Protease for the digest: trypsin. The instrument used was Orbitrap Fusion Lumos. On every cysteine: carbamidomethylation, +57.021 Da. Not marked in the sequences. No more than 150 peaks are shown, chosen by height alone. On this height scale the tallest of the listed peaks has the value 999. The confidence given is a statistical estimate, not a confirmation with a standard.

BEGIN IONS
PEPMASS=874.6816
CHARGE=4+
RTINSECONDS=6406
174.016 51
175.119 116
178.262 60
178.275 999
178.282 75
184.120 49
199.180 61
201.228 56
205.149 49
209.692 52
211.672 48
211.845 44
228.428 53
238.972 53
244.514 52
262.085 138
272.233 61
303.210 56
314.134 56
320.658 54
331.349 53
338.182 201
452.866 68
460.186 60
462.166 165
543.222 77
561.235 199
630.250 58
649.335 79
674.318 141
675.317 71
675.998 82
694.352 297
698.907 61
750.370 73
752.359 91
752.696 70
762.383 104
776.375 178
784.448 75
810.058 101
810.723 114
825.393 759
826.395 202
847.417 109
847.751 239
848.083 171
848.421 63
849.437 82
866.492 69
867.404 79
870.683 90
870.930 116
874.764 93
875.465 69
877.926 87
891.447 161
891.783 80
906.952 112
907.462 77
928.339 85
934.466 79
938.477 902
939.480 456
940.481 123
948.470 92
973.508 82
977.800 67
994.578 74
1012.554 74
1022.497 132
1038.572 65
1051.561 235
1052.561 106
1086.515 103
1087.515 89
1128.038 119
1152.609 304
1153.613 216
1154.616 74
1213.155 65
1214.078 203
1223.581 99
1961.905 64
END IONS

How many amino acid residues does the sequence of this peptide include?
Residue count: 31.

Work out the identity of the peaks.
175.119 = y1 +R | 338.182 = y2 +Y | 694.352 = y5 +NEL | 825.393 = y6 +M | 938.477 = y7 +I | 1051.561 = y8 +L | 1152.609 = y9 +T | 262.085 = b2 +TC | 462.166 = b4 +AE | 561.235 = b5 +V | 674.318 = b6 +I | 750.370 = b14^2 | 849.437 = b16^2 +VV | 906.952 = b17^2 +D | 1086.515 = b20^2 +TEE | 543.222 = b5-18 | 948.470 = b18-18^2 | 1128.038 = b21-18^2 | 1214.078 = b23-18^2 | 460.186 = int(CAEV) | 675.317 = b6 13C | 826.395 = y6 13C | 907.462 = b17^2 13C | 939.480 = y7 13C | 940.481 = y7 13C2 | 1052.561 = y8 13C | 1153.613 = y9 13C | 1154.616 = y9 13C2

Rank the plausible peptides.
TCAEVIGGNSLFHIVVDTEETATLIMNELYR, very strong, 99%

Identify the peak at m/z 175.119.
m/z 175.119 is identified as y1, representing the last residue (R), charge 1+.